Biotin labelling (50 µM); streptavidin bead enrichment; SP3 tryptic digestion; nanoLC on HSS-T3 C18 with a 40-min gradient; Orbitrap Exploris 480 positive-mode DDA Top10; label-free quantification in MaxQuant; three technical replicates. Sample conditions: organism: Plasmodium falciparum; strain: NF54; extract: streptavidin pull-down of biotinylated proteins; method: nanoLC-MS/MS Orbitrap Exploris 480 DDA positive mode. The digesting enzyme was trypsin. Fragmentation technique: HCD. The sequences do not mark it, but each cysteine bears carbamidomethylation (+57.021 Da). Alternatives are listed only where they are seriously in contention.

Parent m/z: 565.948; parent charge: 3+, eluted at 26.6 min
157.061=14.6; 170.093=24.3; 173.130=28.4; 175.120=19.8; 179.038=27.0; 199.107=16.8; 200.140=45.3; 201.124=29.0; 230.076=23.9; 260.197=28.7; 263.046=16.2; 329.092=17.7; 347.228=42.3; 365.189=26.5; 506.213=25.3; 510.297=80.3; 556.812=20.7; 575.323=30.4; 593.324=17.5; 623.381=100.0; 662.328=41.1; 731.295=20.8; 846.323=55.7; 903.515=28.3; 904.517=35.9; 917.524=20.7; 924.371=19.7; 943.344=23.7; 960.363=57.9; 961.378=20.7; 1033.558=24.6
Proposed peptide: TDRDENDNIIYSLK (almost certain, 99%)
Modified residues: none
Elemental formula: C71H114N20O28
Calculated mass: 1694.8111 Da
Share of listed intensity explained: 54%
Bonds covered: 8 of 13
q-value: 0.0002
Measured neutral mass: 1694.822 Da
Matched peaks: 260.197 y2, 347.228 y3, 510.297 y4, 623.381 y5, 662.328 y11^2, 731.295 b6, 846.323 b7, 960.363 b8, 943.344 b8-17, 173.130 int SL-28, 201.124 int SL, 230.076 int ND